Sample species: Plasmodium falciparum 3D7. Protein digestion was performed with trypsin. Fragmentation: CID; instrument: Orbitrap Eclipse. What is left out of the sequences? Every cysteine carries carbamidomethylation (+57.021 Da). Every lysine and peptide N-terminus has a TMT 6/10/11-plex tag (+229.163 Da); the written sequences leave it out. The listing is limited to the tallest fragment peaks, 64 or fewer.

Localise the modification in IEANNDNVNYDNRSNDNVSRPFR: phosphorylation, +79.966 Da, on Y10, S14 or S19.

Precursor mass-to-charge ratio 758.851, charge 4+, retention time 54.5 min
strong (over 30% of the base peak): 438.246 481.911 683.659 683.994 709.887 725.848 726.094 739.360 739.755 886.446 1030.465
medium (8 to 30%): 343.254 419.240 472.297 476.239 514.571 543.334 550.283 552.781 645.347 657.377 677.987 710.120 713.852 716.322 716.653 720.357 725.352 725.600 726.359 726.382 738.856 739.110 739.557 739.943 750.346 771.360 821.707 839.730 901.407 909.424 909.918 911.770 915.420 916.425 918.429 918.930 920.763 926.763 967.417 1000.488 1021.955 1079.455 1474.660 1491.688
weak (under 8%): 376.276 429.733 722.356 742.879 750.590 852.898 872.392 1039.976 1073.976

It is S14, and not Y10, that fits y12 3+ at 514.571 and b11 at 1491.688. Judged by y7 2+ at 438.246, y9 2+ at 552.781 and b16 2+ at 1079.455, the fit is to S14 and not to S19. The modification is on S14: IEANNDNVNYDNRS(+79.97)NDNVSRPFR.

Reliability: firm, 99%
Marked peaks: 343.254 (b1); 419.240 (y3); 429.733 (y7-NH3 2+); 438.246 (y7 2+); 472.297 (b2); 514.571 (y12 3+); 543.334 (b3); 552.781 (y9 2+); 645.347 (y5-NH3); 657.377 (b4); 716.322 (y17 3+); 716.653 (y17 3+ isotope); 886.446 (b6); 918.429 (y15-H3PO4 2+); 918.930 (y15-H3PO4 2+ isotope); 967.417 (y15 2+); 1000.488 (b7); 1030.465 (b16-H3PO4 2+); 1073.976 (y17 2+); 1079.455 (b16 2+); 1474.660 (b11-NH3); 1491.688 (b11)